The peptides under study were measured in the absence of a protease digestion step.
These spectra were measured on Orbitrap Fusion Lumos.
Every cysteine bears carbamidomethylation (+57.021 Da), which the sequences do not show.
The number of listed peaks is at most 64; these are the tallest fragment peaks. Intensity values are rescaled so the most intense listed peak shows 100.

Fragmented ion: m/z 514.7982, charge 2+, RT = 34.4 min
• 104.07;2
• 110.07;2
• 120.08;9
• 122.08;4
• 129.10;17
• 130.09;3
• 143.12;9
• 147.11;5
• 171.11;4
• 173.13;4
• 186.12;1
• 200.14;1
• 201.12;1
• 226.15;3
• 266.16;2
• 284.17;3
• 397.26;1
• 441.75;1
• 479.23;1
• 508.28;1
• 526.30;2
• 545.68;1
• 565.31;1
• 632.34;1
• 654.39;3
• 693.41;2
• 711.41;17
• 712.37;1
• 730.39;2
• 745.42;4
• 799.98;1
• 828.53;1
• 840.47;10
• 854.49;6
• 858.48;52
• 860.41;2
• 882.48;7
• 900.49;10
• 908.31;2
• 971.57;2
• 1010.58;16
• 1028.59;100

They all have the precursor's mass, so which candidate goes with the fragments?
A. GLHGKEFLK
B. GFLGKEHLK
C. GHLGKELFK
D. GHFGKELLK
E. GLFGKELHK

GLFGKELHK (E).

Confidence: 99%
Peak labels:
ion	m/z
y1	147.11
y2	284.17
y3	397.26
y4	526.30
y5	654.39
y6	711.41
y7	858.48
y8	971.57
b2	171.11
b6	632.34
b7	745.42
b8	882.48
b8++	441.75
y1-H2O	129.10
y1-NH3	130.09
y2-H2O	266.16
y4-H2O	508.28
y6-H2O	693.41
y7-H2O	840.47
a2	143.12
a8	854.49
precursor	1028.59
internal GK	186.12
immonium H	110.07
immonium F	120.08